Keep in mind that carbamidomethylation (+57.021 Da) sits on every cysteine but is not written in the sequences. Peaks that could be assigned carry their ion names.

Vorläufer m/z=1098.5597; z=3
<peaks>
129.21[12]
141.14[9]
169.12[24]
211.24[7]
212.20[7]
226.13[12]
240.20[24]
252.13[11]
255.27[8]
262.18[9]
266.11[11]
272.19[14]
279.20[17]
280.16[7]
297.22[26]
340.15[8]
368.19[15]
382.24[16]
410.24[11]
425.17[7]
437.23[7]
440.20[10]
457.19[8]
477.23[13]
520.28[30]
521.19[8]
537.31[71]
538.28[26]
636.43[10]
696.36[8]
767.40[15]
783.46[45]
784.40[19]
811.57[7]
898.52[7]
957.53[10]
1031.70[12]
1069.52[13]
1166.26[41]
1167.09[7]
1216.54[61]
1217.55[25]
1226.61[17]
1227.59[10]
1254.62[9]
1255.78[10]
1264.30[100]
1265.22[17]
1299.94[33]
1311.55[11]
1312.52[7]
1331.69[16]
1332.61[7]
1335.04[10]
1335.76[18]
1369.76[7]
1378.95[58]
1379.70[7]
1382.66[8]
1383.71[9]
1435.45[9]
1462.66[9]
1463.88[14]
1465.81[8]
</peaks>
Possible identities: unknown
Precursor neutral mass: 3292.657 Da

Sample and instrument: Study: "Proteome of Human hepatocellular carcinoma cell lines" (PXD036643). The material is from Homo sapiens. Recorded for this sample: run type: fraction series; strain: HCCLM3; material: cultured cells; health: hepatocellular carcinoma; medium: DMEM with 10% fetal bovine serum; extract: whole-cell lysate tryptic peptides, high-pH reversed-phase fractionated; fraction: 1. For digestion, trypsin was used. The instrument in this experiment was Q Exactive HF; ions were fragmented by HCD. Fragment m/z values are accurate only to about 0.5.